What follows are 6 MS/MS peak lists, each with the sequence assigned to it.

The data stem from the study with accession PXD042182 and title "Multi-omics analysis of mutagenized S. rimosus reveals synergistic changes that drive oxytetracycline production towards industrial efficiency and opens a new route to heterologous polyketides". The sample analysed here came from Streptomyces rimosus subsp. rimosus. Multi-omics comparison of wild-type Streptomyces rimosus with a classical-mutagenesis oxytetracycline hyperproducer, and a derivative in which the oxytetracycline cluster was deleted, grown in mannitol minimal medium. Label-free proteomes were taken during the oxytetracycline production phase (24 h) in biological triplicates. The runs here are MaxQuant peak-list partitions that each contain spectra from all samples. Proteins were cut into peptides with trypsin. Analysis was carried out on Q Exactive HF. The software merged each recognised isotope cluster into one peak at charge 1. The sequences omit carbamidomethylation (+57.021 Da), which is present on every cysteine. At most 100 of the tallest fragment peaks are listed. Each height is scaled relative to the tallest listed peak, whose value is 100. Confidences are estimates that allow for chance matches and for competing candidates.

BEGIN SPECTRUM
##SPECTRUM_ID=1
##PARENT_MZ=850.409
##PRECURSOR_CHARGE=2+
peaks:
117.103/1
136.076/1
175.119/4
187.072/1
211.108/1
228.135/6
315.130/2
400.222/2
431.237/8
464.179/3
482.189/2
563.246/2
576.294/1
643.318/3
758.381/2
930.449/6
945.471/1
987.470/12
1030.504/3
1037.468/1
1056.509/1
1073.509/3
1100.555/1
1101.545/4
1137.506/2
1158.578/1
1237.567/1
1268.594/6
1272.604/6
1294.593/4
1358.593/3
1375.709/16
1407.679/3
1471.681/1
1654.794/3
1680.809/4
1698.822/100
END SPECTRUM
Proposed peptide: GEAGIDGLGPQECAAVR
Match confidence: 0.90
Assignments: 175.119: y1 | 187.072: b2 | 315.130: b4 | 576.294: y5 | 930.449: y8 | 987.470: y9 | 1100.555: y10 | 1272.604: y12

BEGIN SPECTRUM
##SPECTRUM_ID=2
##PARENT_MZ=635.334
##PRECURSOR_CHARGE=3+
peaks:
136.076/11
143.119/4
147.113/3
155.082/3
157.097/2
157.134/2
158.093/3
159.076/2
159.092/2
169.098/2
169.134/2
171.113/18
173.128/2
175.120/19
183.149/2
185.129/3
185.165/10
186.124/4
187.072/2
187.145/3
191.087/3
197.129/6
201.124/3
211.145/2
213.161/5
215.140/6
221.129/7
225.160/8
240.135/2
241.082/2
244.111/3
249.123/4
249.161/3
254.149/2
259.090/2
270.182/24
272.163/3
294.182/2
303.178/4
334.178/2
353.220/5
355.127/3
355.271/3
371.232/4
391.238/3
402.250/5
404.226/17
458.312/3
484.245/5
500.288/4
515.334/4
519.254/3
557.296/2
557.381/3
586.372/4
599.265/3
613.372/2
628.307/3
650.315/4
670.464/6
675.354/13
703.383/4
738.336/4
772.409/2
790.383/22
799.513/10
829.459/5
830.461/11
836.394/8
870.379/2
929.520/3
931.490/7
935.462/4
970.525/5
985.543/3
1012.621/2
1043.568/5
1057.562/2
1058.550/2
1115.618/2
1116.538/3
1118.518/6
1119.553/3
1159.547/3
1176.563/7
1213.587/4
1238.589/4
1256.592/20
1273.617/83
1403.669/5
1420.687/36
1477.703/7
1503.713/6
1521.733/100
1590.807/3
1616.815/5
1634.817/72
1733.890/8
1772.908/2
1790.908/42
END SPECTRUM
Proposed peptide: IGVITFPGTLDDRDTQR
Match confidence: 0.99
Assignments: 143.119: a2 | 155.082: internal-PG | 157.097: internal-GV | 158.093: y1-NH3 | 159.076: internal-GT | 171.113: b2 | 175.120: y1 | 185.165: internal-VI-CO | 187.145: internal-IT-CO | 197.129: internal-IT-H2O | 213.161: internal-VI | 215.140: internal-IT | 221.129: internal-TF-CO | 249.123: internal-TF | 254.149: internal-GTL-H2O | 270.182: b3 | 272.163: internal-GTL | 303.178: y2 | 371.232: internal-GVIT | 404.226: y3 | 484.245: internal-PGTLD | 519.254: y4 | 599.265: internal-PGTLDD | 613.372: b6-H2O | 628.307: y11-H2O 2+ | 675.354: y5 | 790.383: y6 | 1119.553: y9 | 1159.547: y10-NH3 | 1176.563: y10 | 1256.592: y11-NH3 | 1273.617: y11 | 1403.669: y12-NH3 | 1420.687: y12 | 1503.713: y13-H2O | 1521.733: y13 | 1616.815: y14-H2O | 1634.817: y14 | 1733.890: y15 | 1772.908: y16-H2O | 1790.908: y16

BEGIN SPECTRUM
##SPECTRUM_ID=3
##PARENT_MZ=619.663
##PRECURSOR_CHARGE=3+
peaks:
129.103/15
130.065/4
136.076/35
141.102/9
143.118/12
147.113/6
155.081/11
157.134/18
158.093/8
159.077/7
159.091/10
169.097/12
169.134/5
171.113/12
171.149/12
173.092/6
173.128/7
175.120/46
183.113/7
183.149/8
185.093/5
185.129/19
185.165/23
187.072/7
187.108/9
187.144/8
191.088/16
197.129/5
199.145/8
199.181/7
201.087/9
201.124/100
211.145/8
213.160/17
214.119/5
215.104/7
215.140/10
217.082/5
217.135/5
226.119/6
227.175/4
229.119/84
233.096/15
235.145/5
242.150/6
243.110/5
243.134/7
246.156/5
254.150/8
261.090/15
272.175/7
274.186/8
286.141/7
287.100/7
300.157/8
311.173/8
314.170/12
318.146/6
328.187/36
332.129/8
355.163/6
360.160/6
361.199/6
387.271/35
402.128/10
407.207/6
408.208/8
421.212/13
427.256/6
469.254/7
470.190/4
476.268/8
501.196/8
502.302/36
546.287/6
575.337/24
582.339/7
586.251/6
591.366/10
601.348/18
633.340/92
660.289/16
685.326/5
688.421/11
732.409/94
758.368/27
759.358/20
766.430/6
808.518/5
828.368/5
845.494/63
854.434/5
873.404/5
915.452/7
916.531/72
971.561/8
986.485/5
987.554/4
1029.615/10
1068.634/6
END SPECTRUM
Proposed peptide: DLVVDGNDLALVMDLVR
Match confidence: 0.99
Assignments: 157.134: internal-LA-CO | 158.093: y1-NH3 | 171.149: internal-VV-CO | 175.120: y1 | 185.129: internal-LA | 185.165: internal-LV-CO | 187.108: internal-VD-CO | 199.145: internal-VV | 201.124: a2 | 213.160: internal-LV | 215.104: internal-VD | 229.119: b2 | 274.186: y2 | 287.100: internal-DGN | 300.157: internal-DLA | 314.170: internal-VVD | 328.187: b3 | 360.160: internal-MDL | 387.271: y3 | 402.128: internal-DGND | 427.256: b4 | 502.302: y4 | 633.340: y5 | 732.409: y6 | 828.368: b8 | 845.494: y7 | 916.531: y8 | 1029.615: y9

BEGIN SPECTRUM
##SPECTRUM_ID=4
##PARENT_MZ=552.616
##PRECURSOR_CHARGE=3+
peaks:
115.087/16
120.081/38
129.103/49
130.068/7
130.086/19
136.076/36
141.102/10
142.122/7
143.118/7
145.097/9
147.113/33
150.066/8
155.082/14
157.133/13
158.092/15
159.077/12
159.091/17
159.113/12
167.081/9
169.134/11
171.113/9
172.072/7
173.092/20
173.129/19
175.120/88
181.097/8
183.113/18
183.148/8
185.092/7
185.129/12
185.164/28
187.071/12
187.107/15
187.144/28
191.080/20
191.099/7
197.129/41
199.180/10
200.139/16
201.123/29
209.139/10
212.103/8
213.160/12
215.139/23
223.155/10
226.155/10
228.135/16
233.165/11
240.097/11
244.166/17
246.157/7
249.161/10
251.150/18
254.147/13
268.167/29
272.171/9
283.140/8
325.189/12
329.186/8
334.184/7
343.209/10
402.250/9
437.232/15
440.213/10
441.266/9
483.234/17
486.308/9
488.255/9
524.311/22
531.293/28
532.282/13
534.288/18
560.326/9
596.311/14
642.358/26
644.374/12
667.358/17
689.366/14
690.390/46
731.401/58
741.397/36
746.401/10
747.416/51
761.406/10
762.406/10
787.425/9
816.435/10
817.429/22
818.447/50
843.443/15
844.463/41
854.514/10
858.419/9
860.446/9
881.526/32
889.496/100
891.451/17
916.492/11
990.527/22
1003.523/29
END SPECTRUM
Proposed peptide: GGRPDLAEESLEQVR
Match confidence: 0.99
Assignments: 158.092: y1-NH3 | 175.120: y1 | 334.184: b7 2+ | 402.250: y3 | 483.234: b5 | 531.293: y4 | 596.311: b6 | 644.374: y5 | 667.358: b7 | 731.401: y6 | 762.406: y13-H2O 2+ | 860.446: y7

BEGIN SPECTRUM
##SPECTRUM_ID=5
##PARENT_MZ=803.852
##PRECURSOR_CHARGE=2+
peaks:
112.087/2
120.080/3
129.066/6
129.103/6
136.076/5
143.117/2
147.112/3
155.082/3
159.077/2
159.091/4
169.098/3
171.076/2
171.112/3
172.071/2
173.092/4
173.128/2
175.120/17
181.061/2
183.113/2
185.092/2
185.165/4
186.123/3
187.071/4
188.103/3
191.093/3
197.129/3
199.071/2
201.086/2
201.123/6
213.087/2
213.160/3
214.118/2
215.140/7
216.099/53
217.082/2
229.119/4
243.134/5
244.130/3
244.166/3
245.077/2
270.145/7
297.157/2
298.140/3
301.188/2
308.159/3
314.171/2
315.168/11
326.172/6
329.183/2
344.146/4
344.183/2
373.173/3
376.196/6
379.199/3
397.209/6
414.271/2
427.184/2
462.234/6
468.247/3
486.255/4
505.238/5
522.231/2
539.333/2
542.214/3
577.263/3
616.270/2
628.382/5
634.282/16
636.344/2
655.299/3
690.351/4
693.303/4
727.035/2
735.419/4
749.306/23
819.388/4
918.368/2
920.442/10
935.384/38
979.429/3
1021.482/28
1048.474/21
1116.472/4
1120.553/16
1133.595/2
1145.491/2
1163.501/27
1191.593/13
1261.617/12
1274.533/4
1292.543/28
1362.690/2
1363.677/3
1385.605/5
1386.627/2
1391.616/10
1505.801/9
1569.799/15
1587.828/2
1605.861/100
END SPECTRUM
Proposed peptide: TNVEDLWDEESNR
Match confidence: 0.99
Assignments: 112.087: Imm-R-NH3 | 159.091: Imm-W | 175.120: y1 | 186.123: internal-NV-CO | 188.103: a2 | 199.071: b2-NH3 | 201.123: internal-VE-CO | 214.118: internal-NV | 216.099: b2 | 217.082: internal-ES | 229.119: internal-VE | 245.077: internal-ED | 297.157: b3-H2O | 298.140: b3-NH3 | 315.168: b3 | 344.146: internal-VED | 376.196: y3 | 427.184: b4-NH3 | 505.238: y4 | 542.214: b5-NH3 | 616.270: y5-H2O | 634.282: y5 | 655.299: b6-NH3 | 749.306: y6 | 918.368: y7-NH3 | 935.384: y7 | 1048.474: y8 | 1145.491: y9-H2O | 1163.501: y9 | 1274.533: y10-H2O | 1292.543: y10 | 1391.616: y11

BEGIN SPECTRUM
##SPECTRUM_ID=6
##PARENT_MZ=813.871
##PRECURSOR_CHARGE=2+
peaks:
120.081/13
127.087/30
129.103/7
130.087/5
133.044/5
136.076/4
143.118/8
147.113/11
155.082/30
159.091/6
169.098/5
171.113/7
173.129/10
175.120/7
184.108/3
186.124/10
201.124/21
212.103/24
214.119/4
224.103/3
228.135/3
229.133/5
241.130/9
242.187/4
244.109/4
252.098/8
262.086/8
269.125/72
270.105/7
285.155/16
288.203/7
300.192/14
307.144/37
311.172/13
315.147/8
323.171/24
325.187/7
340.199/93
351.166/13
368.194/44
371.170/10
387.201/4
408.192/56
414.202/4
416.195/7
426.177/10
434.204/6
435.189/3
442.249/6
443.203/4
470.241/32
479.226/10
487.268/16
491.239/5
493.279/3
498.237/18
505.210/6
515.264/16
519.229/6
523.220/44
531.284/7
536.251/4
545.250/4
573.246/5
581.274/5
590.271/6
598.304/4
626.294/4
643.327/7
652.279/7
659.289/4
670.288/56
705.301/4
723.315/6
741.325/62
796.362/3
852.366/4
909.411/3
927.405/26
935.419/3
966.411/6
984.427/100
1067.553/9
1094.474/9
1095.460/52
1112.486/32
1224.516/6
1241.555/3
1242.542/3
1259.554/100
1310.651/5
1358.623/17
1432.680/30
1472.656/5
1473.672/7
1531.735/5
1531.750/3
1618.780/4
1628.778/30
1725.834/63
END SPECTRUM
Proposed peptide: GPNVFQGWAFDTCK
Match confidence: 0.99
Assignments: 120.081: Imm-F | 127.087: a2 | 129.103: y1-H2O | 130.087: y1-NH3 | 133.044: Imm-C(cam) | 147.113: y1 | 155.082: b2 | 159.091: Imm-W | 184.108: internal-PN-CO | 186.124: internal-NV-CO | 212.103: internal-PN | 214.119: internal-NV | 241.130: a3 | 244.109: internal-GW | 252.098: b3-NH3 | 262.086: internal-TC | 269.125: b3 | 307.144: y2 | 311.172: internal-PNV | 315.147: internal-GWA | 340.199: a4 | 351.166: b4-NH3 | 368.194: b4 | 408.192: y3 | 435.189: internal-AFDT | 443.203: internal-QGWA | 487.268: a5 | 498.237: b5-NH3 | 505.210: y4-H2O | 515.264: b5 | 523.220: y4 | 626.294: b6-NH3 | 643.327: b6 | 652.279: y5-H2O | 670.288: y5 | 723.315: y6-H2O | 741.325: y6 | 927.405: y7 | 966.411: y8-H2O | 984.427: y8 | 1094.474: y9-H2O | 1095.460: y9-NH3 | 1112.486: y9 | 1259.554: y10 | 1358.623: y11 | 1472.656: y12 | 1473.672: y12 13C